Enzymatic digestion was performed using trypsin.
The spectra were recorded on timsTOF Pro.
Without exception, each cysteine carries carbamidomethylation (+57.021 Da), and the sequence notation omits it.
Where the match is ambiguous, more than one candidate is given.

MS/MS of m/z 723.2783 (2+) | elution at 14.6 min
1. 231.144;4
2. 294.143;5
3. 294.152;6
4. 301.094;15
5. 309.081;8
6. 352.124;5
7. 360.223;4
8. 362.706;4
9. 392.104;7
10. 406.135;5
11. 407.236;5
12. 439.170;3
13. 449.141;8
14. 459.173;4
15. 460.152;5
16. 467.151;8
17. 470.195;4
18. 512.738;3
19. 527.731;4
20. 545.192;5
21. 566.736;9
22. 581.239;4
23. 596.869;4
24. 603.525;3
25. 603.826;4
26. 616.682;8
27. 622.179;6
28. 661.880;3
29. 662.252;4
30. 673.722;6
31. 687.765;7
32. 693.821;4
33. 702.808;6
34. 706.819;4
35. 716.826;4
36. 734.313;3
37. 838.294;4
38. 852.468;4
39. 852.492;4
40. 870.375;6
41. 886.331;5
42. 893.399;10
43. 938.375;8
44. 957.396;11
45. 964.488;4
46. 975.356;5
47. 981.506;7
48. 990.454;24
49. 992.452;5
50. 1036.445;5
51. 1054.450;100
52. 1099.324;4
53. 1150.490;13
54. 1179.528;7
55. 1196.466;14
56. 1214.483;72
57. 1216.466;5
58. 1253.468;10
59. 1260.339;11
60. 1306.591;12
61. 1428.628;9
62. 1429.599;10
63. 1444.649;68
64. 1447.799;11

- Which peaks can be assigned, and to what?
  - y2, 294.15
- y3, 407.24
- y7, 870.38
- y8, 957.40
- y9, 1054.45
- y9(2+), 527.73
- y10, 1214.48
- y11(2+), 687.77
- b3, 392.10
- y8-CH4SO, 893.40
- y8-H2O(2+), 470.20
- y9-CH4SO, 990.45
- y9-H2O, 1036.45
- y10-CH4SO, 1150.49
- y10-H2O, 1196.47
- internal-CPSD, 460.15

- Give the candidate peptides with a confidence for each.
  ACCPSDTCSLM(ox)K (high, 99%)

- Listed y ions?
  y2, y3, y7, y8, y9, y10 and y11.

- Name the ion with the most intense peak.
  The ion y9 gives the peak at m/z 1054.450; it corresponds to the last 9 residues (PSDTCSLMK), charge 1+.

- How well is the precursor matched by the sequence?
  The m/z should be 723.2800 in theory, so the error is -2.4 ppm.